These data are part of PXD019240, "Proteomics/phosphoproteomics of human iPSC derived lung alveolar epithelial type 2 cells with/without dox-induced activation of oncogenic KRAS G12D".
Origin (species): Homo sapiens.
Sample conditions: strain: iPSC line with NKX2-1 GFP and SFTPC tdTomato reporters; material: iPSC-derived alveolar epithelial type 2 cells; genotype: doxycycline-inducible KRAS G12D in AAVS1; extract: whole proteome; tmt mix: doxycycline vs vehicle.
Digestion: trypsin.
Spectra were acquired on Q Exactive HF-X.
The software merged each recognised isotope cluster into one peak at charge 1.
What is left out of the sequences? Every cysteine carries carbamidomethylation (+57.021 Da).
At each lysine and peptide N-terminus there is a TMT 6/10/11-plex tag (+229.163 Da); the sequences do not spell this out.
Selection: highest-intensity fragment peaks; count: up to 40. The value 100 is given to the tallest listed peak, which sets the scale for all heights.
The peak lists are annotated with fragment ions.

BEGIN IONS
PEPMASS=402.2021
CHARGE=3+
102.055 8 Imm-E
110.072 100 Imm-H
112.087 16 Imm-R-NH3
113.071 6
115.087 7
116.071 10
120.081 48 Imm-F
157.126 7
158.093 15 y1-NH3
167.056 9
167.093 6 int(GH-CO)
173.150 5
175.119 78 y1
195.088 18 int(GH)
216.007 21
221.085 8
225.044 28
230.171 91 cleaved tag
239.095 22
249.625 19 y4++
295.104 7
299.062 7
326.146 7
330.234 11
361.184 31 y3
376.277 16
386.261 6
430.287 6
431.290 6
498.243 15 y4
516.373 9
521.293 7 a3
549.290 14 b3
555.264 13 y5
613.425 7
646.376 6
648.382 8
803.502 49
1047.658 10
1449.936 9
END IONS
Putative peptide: GDFTGHGER
Assignment confidence: 99%
Close rivals: none found
PTMs: only the fixed ones
Calculated monoisotopic mass: 1203.5835 Da
Explained intensity: 62%
Cleavages seen: 5 of 8
Protein: Transcription factor 20 (TCF20, Q9UGU0)
Residues: 734-742
Taxon: Homo sapiens
Observed mass: 1203.584 Da
Order taken from the database: G1-F3, G7-E8